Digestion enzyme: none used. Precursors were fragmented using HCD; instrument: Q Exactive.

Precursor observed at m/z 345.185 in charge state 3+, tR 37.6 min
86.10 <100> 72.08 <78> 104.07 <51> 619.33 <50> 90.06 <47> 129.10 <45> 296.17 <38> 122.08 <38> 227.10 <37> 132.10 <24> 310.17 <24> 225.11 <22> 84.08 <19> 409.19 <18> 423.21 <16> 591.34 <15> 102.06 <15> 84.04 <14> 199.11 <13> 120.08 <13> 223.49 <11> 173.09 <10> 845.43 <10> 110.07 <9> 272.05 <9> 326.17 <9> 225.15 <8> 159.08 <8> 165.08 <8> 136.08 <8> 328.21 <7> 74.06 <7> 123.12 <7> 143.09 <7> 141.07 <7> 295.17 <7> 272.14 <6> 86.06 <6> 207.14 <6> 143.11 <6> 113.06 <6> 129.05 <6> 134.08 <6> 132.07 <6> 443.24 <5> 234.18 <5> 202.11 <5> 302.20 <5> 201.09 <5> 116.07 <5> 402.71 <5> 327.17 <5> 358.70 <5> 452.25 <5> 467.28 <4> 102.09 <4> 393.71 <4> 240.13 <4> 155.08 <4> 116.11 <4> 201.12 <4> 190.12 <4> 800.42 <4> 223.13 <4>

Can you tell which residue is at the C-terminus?
Alanine, i.e. A.

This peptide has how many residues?
9 residues in total.

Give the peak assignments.
m/z 90.06: y1 +A
m/z 272.14: b2 +RD
m/z 619.33: b5 +HPL
m/z 310.17: b5++
m/z 358.70: b6++ +P
m/z 845.43: b7 +E
m/z 423.21: b7++
m/z 591.34: a5
m/z 72.08: imm. V
m/z 84.04: imm. E-H2O
m/z 86.10: imm. L/I
m/z 102.06: imm. E
m/z 110.07: imm. H

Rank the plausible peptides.
  RDHPLPEVA (prob. 0.99)